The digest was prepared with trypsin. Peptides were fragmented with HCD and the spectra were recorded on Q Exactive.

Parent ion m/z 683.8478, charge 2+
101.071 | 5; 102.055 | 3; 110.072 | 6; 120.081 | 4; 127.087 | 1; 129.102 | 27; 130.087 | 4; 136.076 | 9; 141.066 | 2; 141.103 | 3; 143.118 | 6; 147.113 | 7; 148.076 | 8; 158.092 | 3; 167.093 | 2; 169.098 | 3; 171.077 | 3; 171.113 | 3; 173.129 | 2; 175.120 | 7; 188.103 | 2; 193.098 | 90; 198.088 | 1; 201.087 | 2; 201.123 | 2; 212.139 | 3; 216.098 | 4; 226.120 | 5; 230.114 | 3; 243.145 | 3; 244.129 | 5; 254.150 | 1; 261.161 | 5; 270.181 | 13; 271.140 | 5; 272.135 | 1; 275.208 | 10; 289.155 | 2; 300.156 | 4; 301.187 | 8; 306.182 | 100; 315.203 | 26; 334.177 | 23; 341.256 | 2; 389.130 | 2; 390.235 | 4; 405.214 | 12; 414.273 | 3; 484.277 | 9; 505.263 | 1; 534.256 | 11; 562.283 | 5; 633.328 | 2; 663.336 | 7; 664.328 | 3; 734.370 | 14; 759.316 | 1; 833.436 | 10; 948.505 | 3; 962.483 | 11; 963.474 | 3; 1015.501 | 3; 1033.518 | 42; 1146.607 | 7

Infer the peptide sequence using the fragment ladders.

Precursor m/z 683.8478, charge 2+, neutral mass 1365.681 Da.

Stepping through the y ions from the C-terminus, beginning from water plus a proton (19.018):
y1 147.113: +128.095 = K
y2 275.208: +128.095 = K
y3 390.235: +115.027 = D
y4 505.263: +115.028 = D
y5 562.283: +57.020 = G
y6 663.336: +101.053 = T
y7 734.370: +71.034 = A
y8 833.436: +99.066 = V
y9 962.483: +129.047 = E
y10 1033.518: +71.035 = A
y11 1146.607: +113.089 = L/I
How far from the last y ion to MH+? 220.08 = Y with the terminal +57.02

For the b series, read from the N-terminus and start from a proton (1.007):
b? 334.177: +333.170 = an unassigned stretch
b? 405.214: +71.037 = A
b? 534.256: +129.042 = E
b? 633.328: +99.072 = V

The matched peptide is [Carbamidomethyl]-YLAEVATGDDKK, calculated mass 1365.678 Da. The steps do not tell L from I, so the letters chosen there are not shown by the ladders.

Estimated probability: 85%
Assignments: 306.182 [a2] | 193.098 [a1] | 1033.518 [y10] | 129.102 [y1-H2O] | 334.177 [b2] | 734.370 [y7] | 405.214 [b3] | 534.256 [b4] | 962.483 [y9] | 833.436 [y8] | 275.208 [y2] | 136.076 [imm Y] | 663.336 [y6] | 1146.607 [y11] | 147.113 [y1] | 143.118 [int. VA-CO] | 244.129 [int. DK] | 562.283 [y5] | 390.235 [y3] | 130.087 [y1-NH3] | 300.156 [int. AEV] | 230.114 [int. ATG] | 1015.501 [y10-H2O] | 171.113 [int. VA] | 102.055 [imm E] | 389.130 [int. TGDD] | 633.328 [b5] | 201.087 [int. AE] | 505.263 [y4]